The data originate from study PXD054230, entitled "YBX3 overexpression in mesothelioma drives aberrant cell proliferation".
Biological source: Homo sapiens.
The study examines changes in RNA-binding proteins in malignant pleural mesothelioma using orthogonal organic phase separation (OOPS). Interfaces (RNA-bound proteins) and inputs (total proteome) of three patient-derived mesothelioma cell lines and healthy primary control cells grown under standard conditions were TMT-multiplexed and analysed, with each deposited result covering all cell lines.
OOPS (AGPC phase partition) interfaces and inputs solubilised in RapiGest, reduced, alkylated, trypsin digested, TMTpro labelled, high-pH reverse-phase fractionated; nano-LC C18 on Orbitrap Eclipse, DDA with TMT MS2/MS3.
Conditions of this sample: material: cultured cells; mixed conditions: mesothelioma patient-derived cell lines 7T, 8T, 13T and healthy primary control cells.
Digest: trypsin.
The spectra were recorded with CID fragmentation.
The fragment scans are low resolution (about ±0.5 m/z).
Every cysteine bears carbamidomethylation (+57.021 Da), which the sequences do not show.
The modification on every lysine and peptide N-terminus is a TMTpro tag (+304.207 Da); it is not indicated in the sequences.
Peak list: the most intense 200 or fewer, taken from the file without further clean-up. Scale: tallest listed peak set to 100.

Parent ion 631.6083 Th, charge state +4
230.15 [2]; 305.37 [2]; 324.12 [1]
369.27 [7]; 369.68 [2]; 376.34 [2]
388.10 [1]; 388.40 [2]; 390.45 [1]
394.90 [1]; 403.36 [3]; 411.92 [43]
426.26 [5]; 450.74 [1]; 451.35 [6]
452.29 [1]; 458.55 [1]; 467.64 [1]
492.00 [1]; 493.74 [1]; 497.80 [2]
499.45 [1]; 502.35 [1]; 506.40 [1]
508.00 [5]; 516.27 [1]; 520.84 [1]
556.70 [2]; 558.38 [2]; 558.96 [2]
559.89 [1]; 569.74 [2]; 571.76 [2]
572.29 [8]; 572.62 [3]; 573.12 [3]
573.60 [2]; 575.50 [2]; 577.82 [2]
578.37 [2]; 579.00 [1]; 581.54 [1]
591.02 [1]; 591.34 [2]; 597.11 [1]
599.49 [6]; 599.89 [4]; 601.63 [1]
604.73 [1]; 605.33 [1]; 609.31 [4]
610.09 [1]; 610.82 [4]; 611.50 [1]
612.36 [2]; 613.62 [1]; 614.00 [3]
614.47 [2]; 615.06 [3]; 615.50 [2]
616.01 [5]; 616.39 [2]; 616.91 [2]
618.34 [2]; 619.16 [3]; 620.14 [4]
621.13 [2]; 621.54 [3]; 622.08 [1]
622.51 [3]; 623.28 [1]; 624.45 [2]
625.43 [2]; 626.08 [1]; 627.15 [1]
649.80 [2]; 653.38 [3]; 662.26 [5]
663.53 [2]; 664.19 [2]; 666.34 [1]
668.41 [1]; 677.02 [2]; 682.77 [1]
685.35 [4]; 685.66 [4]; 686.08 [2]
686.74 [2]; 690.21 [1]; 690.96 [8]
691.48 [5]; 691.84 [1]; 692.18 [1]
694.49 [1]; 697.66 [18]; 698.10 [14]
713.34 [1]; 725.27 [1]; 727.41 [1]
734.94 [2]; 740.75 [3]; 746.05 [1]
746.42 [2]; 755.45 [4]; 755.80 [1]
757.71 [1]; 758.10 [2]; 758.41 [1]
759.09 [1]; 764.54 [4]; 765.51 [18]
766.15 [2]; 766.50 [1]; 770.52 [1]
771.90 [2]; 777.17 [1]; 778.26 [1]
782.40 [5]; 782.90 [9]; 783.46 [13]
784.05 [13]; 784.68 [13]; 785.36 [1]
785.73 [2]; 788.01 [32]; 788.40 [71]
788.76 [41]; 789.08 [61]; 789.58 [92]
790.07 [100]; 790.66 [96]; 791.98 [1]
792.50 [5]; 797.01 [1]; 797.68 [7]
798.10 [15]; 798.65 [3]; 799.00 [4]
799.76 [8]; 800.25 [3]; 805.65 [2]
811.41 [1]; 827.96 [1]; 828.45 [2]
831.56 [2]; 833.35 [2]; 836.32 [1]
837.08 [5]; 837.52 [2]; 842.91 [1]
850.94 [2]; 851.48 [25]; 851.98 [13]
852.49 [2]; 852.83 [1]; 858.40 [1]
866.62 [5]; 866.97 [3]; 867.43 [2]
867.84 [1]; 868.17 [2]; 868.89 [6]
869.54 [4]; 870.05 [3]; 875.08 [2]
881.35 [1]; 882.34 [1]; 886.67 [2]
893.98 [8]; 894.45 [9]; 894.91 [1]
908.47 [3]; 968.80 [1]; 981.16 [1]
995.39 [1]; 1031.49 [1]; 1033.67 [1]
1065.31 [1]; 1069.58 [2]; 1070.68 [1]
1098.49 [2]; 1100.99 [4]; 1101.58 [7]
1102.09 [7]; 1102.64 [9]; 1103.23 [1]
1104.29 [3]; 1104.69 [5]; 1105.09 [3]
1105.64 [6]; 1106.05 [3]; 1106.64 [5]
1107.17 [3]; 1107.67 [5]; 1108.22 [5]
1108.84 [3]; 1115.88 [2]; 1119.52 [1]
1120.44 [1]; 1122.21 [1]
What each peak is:
y1 +K: 451.35
y4²⁺ +NTR: 411.92
y12²⁺: 894.45
b4²⁺: 572.29
b7²⁺ +LLC: 765.51
b2 or b9²⁺: 851.48
y1+i: 452.29
Leading candidate: KNYELLCGDNTRK
Reliability: strong, 90%
PTMs: only the fixed ones
Molecular formula: C91[13C]21H186N24[15N]6O32S
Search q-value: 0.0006
From protein: Serotransferrin (TF, Q29443)
Protein positions: 244-256
Species: Bos taurus
Measured neutral mass: 2522.404 Da